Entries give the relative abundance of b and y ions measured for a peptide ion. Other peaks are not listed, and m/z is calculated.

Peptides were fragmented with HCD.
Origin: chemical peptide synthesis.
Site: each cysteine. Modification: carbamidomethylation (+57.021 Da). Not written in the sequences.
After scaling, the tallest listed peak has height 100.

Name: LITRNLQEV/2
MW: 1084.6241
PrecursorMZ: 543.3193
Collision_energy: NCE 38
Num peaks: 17
118.086 31 y1
227.175 23 b2
247.129 4 y2
299.687 3 b5++
328.223 2 b3
356.229 3 b6++
375.187 2 y3
430.235 2 y7++
484.324 15 b4
484.780 2 b8++
598.367 44 b5
711.451 42 b6
758.416 7 y6
839.510 67 b7
859.463 100 y7
968.552 19 b8
972.547 16 y8

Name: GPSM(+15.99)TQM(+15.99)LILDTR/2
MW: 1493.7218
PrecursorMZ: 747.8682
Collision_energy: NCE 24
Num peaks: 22
155.081 10 b2
175.119 10 y1
242.114 5 b3
276.167 100 y2
389.149 15 b4
391.194 40 y3
490.197 5 b5
504.278 65 y4
617.362 30 y5
627.315 15 y10++
670.831 10 y11++
719.357 15 y12++
730.446 20 y6
765.291 5 b7
877.481 25 y7
878.375 10 b8
991.459 25 b9
1005.540 20 y8
1104.543 15 b10
1106.587 25 y9
1219.570 25 b11
1340.655 10 y11

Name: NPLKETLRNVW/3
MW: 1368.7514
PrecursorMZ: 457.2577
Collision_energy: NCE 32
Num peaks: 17
205.097 100 y1
212.103 15 b2
304.166 9 y2
325.187 13 b3
476.782 41 b8++
523.293 20 y8++
533.804 34 b9++
574.310 36 y4
579.835 11 y9++
583.338 14 b10++
628.362 23 y10++
687.394 20 y5
788.441 27 y6
917.484 40 y7
952.557 9 b8
1045.579 18 y8
1066.600 4 b9

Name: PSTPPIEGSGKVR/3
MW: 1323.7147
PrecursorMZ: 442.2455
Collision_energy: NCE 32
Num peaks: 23
175.119 6 y1
185.092 7 b2
230.156 2 y4++
273.672 4 y5++
274.187 3 y2
286.140 3 b3
302.182 7 y6++
366.704 2 y7++
383.193 8 b4
402.282 2 y3
423.246 3 y8++
459.304 8 y4
471.772 29 y9++
480.245 9 b5
520.298 100 y10++
546.336 8 y5
570.822 3 y11++
593.329 7 b6
603.357 38 y6
732.400 40 y7
845.484 10 y8
942.537 24 y9
1039.589 3 y10

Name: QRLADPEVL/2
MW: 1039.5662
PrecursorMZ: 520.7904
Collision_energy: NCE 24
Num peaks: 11
132.102 9 y1
231.170 20 y2
341.188 3 b6++
405.709 37 b7++
455.243 48 b8++
457.266 7 y4
469.288 3 b4
584.315 24 b5
681.368 2 b6
810.410 100 b7
909.479 18 b8

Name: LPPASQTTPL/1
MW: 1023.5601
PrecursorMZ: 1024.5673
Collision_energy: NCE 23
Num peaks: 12
211.144 2 b2
229.155 1 y2
379.234 1 b4
466.266 2 b5
559.309 2 y5
594.325 11 b6
646.341 3 y6
695.372 13 b7
796.420 100 b8
814.430 8 y8
893.473 2 b9
911.483 13 y9

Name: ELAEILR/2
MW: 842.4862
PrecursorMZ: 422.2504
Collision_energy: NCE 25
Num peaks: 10
175.119 16 y1
243.134 10 b2
288.203 36 y2
301.187 14 y5++
314.171 4 b3
357.729 2 y6++
401.287 70 y3
530.330 55 y4
601.367 100 y5
714.451 3 y6

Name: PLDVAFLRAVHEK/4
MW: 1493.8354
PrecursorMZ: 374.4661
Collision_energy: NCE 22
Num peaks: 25
147.113 3 y1
207.111 3 y3++
211.144 6 b2
276.155 5 y2
326.171 21 b3
333.863 11 y8+++
357.542 5 y9+++
370.214 5 y6++
390.565 2 y10+++
407.236 3 b11+++
413.214 5 y3
425.239 37 b4
426.756 36 y7++
428.907 3 y11+++
450.251 2 b12+++
456.769 1 b8++
466.602 6 y12+++
492.287 6 b9++
496.277 11 b5
500.290 100 y8++
535.809 72 y9++
541.821 2 b10++
585.343 22 y10++
642.857 27 y11++
643.345 19 b6

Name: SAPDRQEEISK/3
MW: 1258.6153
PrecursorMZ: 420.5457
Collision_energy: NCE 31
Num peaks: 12
147.113 30 y1
159.076 41 b2
234.145 56 y2
347.229 13 y3
445.241 18 y7++
476.271 5 y4
502.754 36 y8++
551.280 100 y9++
586.799 3 y10++
605.314 2 y5
733.373 1 y6
1004.501 1 y8

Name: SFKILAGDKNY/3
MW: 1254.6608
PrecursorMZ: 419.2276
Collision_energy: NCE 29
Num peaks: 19
182.081 98 y1
235.108 16 b2
296.124 12 y2
330.708 3 b6++
334.156 3 y6++
363.203 24 b3
424.219 19 y3
476.287 100 b4
511.287 20 y9++
537.801 3 b10++
539.246 13 y4
584.822 6 y10++
589.371 40 b5
596.267 69 y5
660.408 5 b6
667.305 41 y6
780.389 12 y7
832.456 2 b8
893.473 7 y8

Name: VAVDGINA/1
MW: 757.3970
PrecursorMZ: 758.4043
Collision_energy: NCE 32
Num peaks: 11
171.113 100 b2
204.098 78 y2
270.181 32 b3
317.182 9 y3
374.203 5 y4
385.208 86 b4
442.230 64 b5
489.230 7 y5
555.314 25 b6
588.299 9 y6
669.357 9 b7

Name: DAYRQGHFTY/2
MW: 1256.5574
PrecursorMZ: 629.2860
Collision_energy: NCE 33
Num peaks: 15
182.081 15 y1
187.071 4 b2
283.129 25 y2
414.691 100 b7++
430.197 4 y3
488.225 33 b8++
506.236 10 b4
538.749 23 b9++
571.773 6 y9++
634.294 5 b5
691.316 28 b6
828.375 86 b7
908.437 4 y7
975.443 12 b8
1071.501 3 y8